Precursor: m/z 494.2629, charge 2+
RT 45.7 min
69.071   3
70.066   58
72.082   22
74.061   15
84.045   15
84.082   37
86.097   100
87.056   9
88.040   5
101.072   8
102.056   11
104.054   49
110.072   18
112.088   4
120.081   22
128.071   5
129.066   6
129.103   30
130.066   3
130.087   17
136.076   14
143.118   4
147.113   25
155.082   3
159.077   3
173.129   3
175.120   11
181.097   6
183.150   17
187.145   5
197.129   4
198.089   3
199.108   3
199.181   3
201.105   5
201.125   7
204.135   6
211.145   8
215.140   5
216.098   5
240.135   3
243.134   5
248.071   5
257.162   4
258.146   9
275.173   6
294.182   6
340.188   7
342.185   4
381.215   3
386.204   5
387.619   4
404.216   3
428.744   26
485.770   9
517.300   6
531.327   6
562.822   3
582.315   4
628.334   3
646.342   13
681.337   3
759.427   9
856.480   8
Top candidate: MPIEIEQK (high, 99%)
Theoretical neutral mass: 986.5107 Da
Precursor error: +0.6 ppm
Matched intensity: 68%
Bonds covered: 7 of 7
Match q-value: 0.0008
Protein match: RNA polymerase II-associated protein 3 (RPAP3, Q9H6T3)
Organism: Homo sapiens
Observed mass: 986.511 Da
Fragment assignments: 86.097 (immonium L/I) | 70.066 (immonium P) | 104.054 (immonium M) | 84.082 (immonium K-NH3) | 129.103 (y1-H2O) | 428.744 (y7++) | 147.113 (y1) | 183.150 (int. PI-CO) | 130.087 (y1-NH3) | 84.045 (immonium E-H2O) | 646.342 (y5) | 102.056 (immonium E) | 258.146 (y2-NH3) | 759.427 (y6) | 101.072 (immonium Q) | 856.480 (y7) | 211.145 (int. PI) | 340.188 (int. PIE) | 275.173 (y2) | 517.300 (y4) | 243.134 (int. IE) | 386.204 (y3-H2O) | 201.105 (a2) | 215.140 (int. IE-CO) | 342.185 (b3) | 257.162 (y2-H2O) | 582.315 (int. PIEIE) | 628.334 (y5-H2O) | 404.216 (y3)

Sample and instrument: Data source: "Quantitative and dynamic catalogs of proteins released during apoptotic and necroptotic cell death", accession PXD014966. The sample comes from Homo sapiens. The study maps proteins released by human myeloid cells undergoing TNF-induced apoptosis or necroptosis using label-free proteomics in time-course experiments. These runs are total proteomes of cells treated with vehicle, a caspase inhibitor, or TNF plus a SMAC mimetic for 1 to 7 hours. Sample conditions: time: 3 h; method: label-free. The digesting enzyme was trypsin. Dissociation method: HCD.